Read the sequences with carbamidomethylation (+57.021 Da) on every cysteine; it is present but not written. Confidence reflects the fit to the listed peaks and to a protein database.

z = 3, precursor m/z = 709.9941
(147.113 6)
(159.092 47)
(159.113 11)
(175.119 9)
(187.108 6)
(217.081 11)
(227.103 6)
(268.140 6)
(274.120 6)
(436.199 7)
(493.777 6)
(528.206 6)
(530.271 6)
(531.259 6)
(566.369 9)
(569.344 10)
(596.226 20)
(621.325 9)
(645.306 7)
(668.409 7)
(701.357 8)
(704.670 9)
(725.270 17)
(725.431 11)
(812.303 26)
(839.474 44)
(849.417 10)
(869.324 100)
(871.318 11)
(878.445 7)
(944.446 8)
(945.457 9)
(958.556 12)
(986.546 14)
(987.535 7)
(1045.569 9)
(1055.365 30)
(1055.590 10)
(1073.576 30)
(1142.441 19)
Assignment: ALRLDVGNFSWGSECCTR
Conf.: firm
Molecular formula: C89H138N28O29S2
Calculated mass: 2126.9626 Da
Share of listed intensity explained: 68%
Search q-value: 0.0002
Protein's organism: Mus musculus
Measured neutral mass: 2126.960 Da
Stretches of unproven order: A1-D5, C16-T17
Assigned peaks: imm(W) (159.092), y1 (175.119), internal SE (217.081), internal SW (274.120), y3 (436.199), b9 2+ (493.777), y8 2+ (528.206), b5 (569.344), y4 (596.226), b11-H2O 2+ (621.325), b6 (668.409), y5 (725.270), b7 (725.431), y6 (812.303), b8 (839.474), y7 (869.324), b9 (986.546), b10 (1073.576), y9 (1142.441)

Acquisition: Taxonomy: Mus musculus. The proteins were cleaved with trypsin. The spectra come from Q Exactive HF, and fragmentation was by HCD.